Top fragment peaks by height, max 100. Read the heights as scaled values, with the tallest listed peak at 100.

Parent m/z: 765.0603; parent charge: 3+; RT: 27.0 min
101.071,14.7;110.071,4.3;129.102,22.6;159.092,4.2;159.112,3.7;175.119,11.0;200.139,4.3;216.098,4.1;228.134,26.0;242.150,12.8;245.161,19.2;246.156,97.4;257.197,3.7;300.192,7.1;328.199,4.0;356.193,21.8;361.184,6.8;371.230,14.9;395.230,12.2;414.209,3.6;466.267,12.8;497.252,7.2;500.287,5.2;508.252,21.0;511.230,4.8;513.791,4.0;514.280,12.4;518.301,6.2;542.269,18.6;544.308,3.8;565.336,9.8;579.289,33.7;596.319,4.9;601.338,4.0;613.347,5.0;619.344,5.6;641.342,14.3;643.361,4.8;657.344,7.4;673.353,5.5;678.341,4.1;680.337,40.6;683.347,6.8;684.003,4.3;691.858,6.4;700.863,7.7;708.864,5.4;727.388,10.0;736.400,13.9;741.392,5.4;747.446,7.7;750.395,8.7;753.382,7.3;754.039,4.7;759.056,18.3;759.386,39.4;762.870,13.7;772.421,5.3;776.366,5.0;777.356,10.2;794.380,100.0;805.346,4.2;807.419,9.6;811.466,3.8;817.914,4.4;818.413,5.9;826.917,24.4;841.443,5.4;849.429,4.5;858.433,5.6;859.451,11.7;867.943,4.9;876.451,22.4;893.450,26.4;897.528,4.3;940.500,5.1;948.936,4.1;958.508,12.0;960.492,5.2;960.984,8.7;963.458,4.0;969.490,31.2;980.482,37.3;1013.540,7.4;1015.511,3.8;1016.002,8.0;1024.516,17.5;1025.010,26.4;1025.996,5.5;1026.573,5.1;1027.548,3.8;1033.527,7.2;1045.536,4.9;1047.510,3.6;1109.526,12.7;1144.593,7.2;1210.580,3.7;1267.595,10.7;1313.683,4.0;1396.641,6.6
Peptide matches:
1) GGLQWVKKEGTESVNTAFDAR	firm, 99%
PTMs: none; Precursor error: +4.0 ppm; Share of listed intensity explained: 74%; Bond coverage: 18 of 20; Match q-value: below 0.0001; Protein match: Sulfatase (Amuc_0451, B2UNH7); Precursor neutral mass: 2292.159 Da; Order not fixed by the main ion series: G1-L3
Ion assignments: imm. Q at 101.071, imm. W at 159.092, y_1 at 175.119, a_3 at 200.139, NT internal at 216.098, b_3 at 228.134, LQ internal at 242.150, y_2 at 246.156, KK internal at 257.197, a_4 at 328.199, b_4 at 356.193, y_3 at 361.184, y_4 at 508.252, b_9^2+ at 513.791, a_5 at 514.280, b_5 at 542.269, y_5 at 579.289, a_6 at 613.347, b_6 at 641.342, b_12^2+ at 657.344, y_6 at 680.337, b_13-H2O^2+ at 691.858, b_13^2+ at 700.863, b_14-H2O^2+ at 741.392, b_14^2+ at 750.395, prec-H2O^3+ at 759.056, prec-NH3^3+ at 759.386, y_14^2+ at 762.870, y_7-H2O at 776.366, y_7-NH3 at 777.356, y_7 at 794.380, b_15^2+ at 807.419, y_15-H2O^2+ at 817.914, y_15-H2O^2+ isotope at 818.413, y_15^2+ at 826.917, b_16-NH3^2+ at 849.429, y_16-NH3^2+ at 867.943, y_16^2+ at 876.451, y_8 at 893.450, b_8 at 897.528, y_17-H2O^2+ at 960.492, y_17-NH3^2+ at 960.984, y_9-NH3 at 963.458, y_17^2+ at 969.490, y_9 at 980.482, b_19-H2O^2+ at 1015.511, b_19-NH3^2+ at 1016.002, b_19^2+ at 1024.516, y_18-NH3^2+ at 1025.010, b_9 at 1026.573, y_18^2+ at 1033.527, y_10 at 1109.526, y_11 at 1210.580, y_12 at 1267.595, b_12 at 1313.683, y_13 at 1396.641

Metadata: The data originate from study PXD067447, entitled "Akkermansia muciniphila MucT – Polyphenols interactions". Organism of origin: Akkermansia muciniphila ATCC BAA-835. Experimental condition: strain: MucT (ATCC BAA-835); material: cells; medium: basal medium; treatment: vehicle control; time: 21 h. Digestion of the proteins employed trypsin. Peptides were fragmented with HCD and the spectra were recorded on Orbitrap Exploris 480.